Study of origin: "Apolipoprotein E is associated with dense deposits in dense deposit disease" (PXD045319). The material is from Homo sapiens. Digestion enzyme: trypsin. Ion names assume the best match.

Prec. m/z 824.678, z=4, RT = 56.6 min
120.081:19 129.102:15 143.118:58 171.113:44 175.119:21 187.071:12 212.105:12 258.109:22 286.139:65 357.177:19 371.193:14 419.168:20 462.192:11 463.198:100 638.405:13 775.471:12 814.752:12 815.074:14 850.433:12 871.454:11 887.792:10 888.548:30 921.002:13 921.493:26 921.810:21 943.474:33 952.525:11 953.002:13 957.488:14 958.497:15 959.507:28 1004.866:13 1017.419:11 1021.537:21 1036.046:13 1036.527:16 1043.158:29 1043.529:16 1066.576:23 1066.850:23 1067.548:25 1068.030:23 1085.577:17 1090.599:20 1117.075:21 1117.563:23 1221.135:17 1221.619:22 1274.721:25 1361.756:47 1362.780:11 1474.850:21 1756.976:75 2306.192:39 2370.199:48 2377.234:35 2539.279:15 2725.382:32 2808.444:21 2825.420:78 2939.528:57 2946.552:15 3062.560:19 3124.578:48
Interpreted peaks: 175.12 y1 +R; 638.41 y5; 775.47 y6 +H; 888.55 y7 +L; 1090.60 y9 +SD; 1274.72 y11 +AL; 1361.76 y12 +S; 1474.85 y13 +L; 1756.98 y16 +PNA; 952.53 y17++ +M[Oxidation]; 1067.55 y19++ +DD; 1117.08 y20++ +V; 2370.20 y21 +H; 1221.14 y22++ +A; 2725.38 y25 +NAV; 2939.53 y27 +LT; 171.11 b2 +VA; 286.14 b3 +D; 357.18 b4 +A; 2306.19 y21-CH4SO; 2377.23 y22-CH4SO; 2808.44 y26-H2O; 2946.55 y28-CH4SO; 143.12 a2; 187.07 internal-AD; 212.11 internal-PN; 258.11 internal-ADA; 371.19 internal-ADAL
Rank 1: VADALTNAVAHVDDM[Oxidation]PNALSALSDLHAHK[Methyl]LR (prob. 80%); or VADALTNAVAHVDDMP[Oxidation]NALSALSDLHAHK[Methyl]LR (prob. 5%)
Same sequence; the site is what is uncertain.